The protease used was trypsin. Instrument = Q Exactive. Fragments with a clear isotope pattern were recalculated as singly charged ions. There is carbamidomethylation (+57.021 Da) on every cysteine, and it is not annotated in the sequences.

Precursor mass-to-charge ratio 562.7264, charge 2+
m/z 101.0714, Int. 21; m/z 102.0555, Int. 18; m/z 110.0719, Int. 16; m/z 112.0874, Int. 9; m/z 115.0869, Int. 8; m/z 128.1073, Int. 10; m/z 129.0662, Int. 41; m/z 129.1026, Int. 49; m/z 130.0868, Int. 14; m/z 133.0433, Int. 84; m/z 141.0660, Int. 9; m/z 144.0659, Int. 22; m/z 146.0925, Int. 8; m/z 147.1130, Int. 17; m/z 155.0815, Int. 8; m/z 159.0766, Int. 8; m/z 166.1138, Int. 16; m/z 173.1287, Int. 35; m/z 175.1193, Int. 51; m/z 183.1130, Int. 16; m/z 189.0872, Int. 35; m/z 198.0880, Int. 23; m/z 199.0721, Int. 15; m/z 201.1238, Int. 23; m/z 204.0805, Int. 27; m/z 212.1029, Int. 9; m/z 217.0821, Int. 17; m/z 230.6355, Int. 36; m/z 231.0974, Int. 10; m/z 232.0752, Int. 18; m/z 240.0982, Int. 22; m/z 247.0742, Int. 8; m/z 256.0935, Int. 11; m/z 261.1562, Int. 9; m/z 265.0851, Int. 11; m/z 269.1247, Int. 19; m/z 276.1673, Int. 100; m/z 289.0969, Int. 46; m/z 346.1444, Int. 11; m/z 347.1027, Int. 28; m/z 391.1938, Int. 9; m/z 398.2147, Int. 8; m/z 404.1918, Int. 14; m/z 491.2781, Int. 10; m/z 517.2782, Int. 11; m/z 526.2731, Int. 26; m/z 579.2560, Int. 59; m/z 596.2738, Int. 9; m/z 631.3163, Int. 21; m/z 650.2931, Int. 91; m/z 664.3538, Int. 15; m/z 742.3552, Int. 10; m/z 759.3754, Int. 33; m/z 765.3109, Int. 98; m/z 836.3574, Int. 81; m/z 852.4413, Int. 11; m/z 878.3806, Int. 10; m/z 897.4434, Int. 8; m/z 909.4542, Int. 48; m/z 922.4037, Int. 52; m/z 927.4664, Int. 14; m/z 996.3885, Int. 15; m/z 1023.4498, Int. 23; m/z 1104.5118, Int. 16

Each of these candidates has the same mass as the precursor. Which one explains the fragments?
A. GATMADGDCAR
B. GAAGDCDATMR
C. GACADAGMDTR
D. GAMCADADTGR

Chosen: C (GACADAGMDTR). Totals of matched b and y ions: 3 for A, 3 for B, 9 for C and 3 for D.

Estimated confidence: confident
Fragment matches: {"101.0714": "a2", "112.0874": "immonium R-NH3", "129.0662": "b2", "133.0433": "immonium C(cam)", "175.1193": "y1", "276.1673": "y2", "289.0969": "b3", "347.1027": "int CAD", "391.1938": "y3", "579.2560": "y5", "650.2931": "y6", "836.3574": "y8", "996.3885": "y9"}